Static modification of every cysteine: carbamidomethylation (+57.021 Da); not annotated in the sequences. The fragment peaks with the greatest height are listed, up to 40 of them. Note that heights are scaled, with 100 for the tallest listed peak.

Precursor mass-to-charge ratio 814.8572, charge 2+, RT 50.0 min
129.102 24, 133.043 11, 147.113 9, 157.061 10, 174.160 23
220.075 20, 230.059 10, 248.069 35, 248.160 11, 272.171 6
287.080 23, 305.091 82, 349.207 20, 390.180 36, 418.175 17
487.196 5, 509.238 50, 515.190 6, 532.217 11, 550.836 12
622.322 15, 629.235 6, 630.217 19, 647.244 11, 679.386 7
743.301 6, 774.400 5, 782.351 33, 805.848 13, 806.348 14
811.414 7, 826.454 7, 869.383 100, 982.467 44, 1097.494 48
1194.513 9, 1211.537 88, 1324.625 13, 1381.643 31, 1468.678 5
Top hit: CSGLNDLSCICTTK (0.99)
Modified residues: only the fixed ones; Monoisotopic mass: 1627.7004 Da; Mass error: -0.3 ppm; Matched intensity: 91%; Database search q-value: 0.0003; Protein match: Covalently-linked cell wall protein 14 (SSR1, Q5AFN8); Order not fixed by the main ion series: none
Peak labels:
- y1, 147.113
- y2, 248.160
- y3, 349.207
- y4, 509.238
- y5, 622.322
- y6, 782.351
- y7, 869.383
- y8, 982.467
- y9, 1097.494
- y10, 1211.537
- y11, 1324.625
- y12, 1381.643
- y13, 1468.678
- b2, 248.069
- b3, 305.091
- b4, 418.175
- b5, 532.217
- b6, 647.244
- y1-H2O, 129.102
- y10-NH3, 1194.513
- b2-H2O, 230.059
- b3-H2O, 287.080
- b5-NH3, 515.190
- b6-H2O, 629.235
- b6-NH3, 630.217
- b7-NH3, 743.301
- a1, 133.043
- a2, 220.075
- a4, 390.180
- precursor-H2O++, 805.848
- precursor-NH3++, 806.348

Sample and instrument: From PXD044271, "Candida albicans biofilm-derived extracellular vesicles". Organism(s): Candida albicans. Recorded for this sample: strain: SC5314; material: biofilm-derived extracellular vesicles; medium: RPMI 1640 with HEPES; time: 48 h biofilm growth. Digestion: trypsin. Data were collected on Q Exactive HF.